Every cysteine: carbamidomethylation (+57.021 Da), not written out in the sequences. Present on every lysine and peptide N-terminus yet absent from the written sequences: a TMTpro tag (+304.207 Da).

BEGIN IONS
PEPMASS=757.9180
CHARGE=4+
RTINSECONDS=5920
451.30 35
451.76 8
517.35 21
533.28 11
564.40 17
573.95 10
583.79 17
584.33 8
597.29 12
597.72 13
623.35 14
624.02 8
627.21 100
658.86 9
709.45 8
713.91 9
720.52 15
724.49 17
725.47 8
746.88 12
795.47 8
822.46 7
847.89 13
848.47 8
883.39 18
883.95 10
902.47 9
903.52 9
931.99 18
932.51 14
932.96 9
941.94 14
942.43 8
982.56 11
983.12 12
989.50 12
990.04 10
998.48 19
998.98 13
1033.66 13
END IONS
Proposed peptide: GGPLSDAYTGDTATTAVLPVLCLK, probability 99%
PTMs: only the fixed ones | Molecular formula: C122[13C]14H224N28[15N]4O42S | Backbone bonds with an ion: 11 of 23 | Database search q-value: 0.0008 | From protein: Flagellar hook-length control protein FliK (KY5_7610, A0A291QM47) | Protein's organism: Streptomyces formicae | Measured neutral mass: 3027.643 Da | Stretches of unproven order: G1-A7, G10-T12, A13-T14, T15-A16, P19-L21
Assigned peaks: y1 (451.30), b7²⁺ (451.76), y6²⁺ (517.35), y2 (564.40), y7²⁺ (573.95), y8²⁺ (623.35), y10²⁺ (709.45), b12²⁺ (720.52), y3 (724.49), y3 M+1 (725.47), b13-H2O²⁺ (746.88), y12²⁺ (795.47), b7 (902.47), y15²⁺ (931.99), b17²⁺ (941.94), y16²⁺ (982.56), b18²⁺ (998.48), y6 (1033.66)

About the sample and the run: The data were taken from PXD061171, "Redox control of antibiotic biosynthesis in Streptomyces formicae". The sample was taken from Streptomyces formicae. Recorded for this sample: material: whole-cell biomass; medium: SFM agar; time: 5 days growth. Proteins were cut into peptides with trypsin. Tandem mass spectra were obtained on Orbitrap Eclipse by means of CID fragmentation. Expect fragment mass errors of up to 0.5 m/z.